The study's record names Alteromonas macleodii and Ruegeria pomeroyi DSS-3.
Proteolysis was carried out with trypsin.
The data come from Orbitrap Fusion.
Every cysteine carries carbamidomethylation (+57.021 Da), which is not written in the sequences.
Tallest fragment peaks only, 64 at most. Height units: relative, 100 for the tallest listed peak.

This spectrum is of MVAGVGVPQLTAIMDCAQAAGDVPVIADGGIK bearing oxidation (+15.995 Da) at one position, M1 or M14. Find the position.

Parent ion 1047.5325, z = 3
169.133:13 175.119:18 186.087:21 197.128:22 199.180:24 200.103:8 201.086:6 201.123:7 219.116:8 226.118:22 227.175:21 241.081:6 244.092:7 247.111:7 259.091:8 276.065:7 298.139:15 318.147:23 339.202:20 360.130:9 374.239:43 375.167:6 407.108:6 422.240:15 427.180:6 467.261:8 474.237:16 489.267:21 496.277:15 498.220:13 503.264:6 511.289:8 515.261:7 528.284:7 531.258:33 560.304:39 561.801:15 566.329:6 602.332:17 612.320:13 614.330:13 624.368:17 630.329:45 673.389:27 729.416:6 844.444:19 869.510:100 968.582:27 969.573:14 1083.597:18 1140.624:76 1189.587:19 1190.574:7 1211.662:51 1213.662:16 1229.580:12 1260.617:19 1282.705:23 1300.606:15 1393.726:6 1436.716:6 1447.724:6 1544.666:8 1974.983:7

The answer is M1, corresponding to M(+15.99)VAGVGVPQLTAIMDCAQAAGDVPVIADGGIK. The assignment to M1 agrees with b_3 at 318.147, b_6 at 531.258 and b_7 at 630.329, while the assignment to M14 does not.

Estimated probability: 0.99
Assigned peaks: internal VP-CO = 169.133 | internal VP = 197.128 | internal AQ = 200.103 | a_2 = 219.116 | internal PQ = 226.118 | internal AGD = 244.092 | b_2 = 247.111 | internal DC = 276.065 | b_3 = 318.147 | internal PQL = 339.202 | y_4 = 374.239 | b_4 = 375.167 | internal MDC = 407.108 | b_6-CH4SO = 467.261 | b_5 = 474.237 | y_5 = 489.267 | internal PVIAD = 496.277 | a_6 = 503.264 | internal PQLTA = 511.289 | b_6 = 531.258 | y_6 = 560.304 | b_7-CH4SO = 566.329 | a_7 = 602.332 | b_7-H2O = 612.320 | internal PQLTAI = 624.368 | b_7 = 630.329 | y_7 = 673.389 | y_9 = 869.510 | y_10 = 968.582 | y_11 = 1083.597 | y_13 = 1211.662 | y_14 = 1282.705 | y_15-NH3 = 1393.726 | y_30++ = 1447.724